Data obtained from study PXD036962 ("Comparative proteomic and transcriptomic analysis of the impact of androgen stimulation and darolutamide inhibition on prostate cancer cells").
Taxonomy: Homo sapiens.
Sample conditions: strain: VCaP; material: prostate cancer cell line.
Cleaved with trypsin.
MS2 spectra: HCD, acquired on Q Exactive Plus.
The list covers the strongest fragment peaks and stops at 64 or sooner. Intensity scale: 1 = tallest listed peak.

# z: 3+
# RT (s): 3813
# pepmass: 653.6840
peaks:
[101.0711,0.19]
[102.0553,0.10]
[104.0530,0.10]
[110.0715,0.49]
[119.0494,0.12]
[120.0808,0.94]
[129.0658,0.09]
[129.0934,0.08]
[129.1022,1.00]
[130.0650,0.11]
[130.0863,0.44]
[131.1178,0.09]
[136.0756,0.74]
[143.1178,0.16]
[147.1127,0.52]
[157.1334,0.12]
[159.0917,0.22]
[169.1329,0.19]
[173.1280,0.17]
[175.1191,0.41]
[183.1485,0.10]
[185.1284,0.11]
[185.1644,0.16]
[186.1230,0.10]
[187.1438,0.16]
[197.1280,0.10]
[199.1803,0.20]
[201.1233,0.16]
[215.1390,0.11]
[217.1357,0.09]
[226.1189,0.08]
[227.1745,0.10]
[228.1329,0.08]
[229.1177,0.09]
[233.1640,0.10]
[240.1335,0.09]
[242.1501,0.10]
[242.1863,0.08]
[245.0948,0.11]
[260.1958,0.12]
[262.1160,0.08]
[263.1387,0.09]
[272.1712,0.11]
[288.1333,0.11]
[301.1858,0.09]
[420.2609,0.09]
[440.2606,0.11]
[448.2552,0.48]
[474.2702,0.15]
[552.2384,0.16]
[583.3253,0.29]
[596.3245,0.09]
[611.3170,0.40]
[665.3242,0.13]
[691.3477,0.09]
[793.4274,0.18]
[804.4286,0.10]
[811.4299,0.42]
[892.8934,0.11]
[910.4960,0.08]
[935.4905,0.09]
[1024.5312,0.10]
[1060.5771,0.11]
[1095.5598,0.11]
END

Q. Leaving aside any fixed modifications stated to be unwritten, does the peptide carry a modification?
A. None.

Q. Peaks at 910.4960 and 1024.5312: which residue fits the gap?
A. The separation is 114.0352, consistent with asparagine (N) at residue mass 114.0429.

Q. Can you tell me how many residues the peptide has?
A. It has 17 residues.

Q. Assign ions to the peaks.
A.
102.0553 → Imm-E
110.0715 → Imm-H
129.1022 → y1-H2O+
130.0863 → y1-NH3+
136.0756 → Imm-Y
147.1127 → y1+
159.0917 → Imm-W
187.1438 → y3++
242.1863 → b2+
260.1958 → y2+
793.4274 → b6+
811.4299 → y7+
910.4960 → y8+
935.4905 → b8+
1024.5312 → y9+

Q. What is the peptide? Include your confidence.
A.
1. KLTWTYAANVGEHDLLK (prob. 0.99)

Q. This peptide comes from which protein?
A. Intermembrane lipid transfer protein VPS13C (VPS13C, Q709C8), residues 3019 to 3035.